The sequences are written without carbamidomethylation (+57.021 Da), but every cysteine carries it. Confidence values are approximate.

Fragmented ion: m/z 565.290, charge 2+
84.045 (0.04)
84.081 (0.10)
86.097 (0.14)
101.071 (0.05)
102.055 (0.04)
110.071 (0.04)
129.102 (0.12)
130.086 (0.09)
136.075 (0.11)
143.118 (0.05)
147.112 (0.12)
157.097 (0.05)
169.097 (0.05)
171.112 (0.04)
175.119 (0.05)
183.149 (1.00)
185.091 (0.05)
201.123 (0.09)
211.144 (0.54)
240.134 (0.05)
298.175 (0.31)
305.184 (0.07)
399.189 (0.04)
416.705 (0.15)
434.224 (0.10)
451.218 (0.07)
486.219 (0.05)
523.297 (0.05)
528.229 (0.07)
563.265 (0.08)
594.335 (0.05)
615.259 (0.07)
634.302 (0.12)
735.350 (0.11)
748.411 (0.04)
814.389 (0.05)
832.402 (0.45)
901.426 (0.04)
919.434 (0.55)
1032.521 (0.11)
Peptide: PLSPTAEESAK
Certainty: 0.99
Close rivals: n/a
Modifications: none | Molecular formula: C48H80N12O19 | Calculated mass: 1128.5663 Da | Backbone bonds with an ion: 9 of 10 | Species: Mus musculus | Neutral mass: 1128.565 Da | Residues whose order the peaks leave open: S9-A10
Peak assignments: 84.045 = immonium E-18, 84.081 = immonium K-17, 86.097 = immonium L/I, 102.055 = immonium E, 129.102 = y1-18, 130.086 = y1-17, 147.112 = y1, 157.097 = int SP-28, 183.149 = a2, 185.091 = int SP, 201.123 = y2-17, 211.144 = b2, 298.175 = b3, 305.184 = y3, 399.189 = int PTAE, 416.705 = y8(2+), 434.224 = y4, 451.218 = y9-18(2+), 528.229 = int PTAEE, 563.265 = y5, 615.259 = int PTAEES, 634.302 = y6, 735.350 = y7, 814.389 = y8-18, 832.402 = y8, 901.426 = y9-18, 919.434 = y9, 1032.521 = y10

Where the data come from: The sample material stems from Mus musculus. Experimental condition: genotype: wild type. Digestion protease: trypsin. How were the spectra acquired? On Q Exactive Plus, using HCD.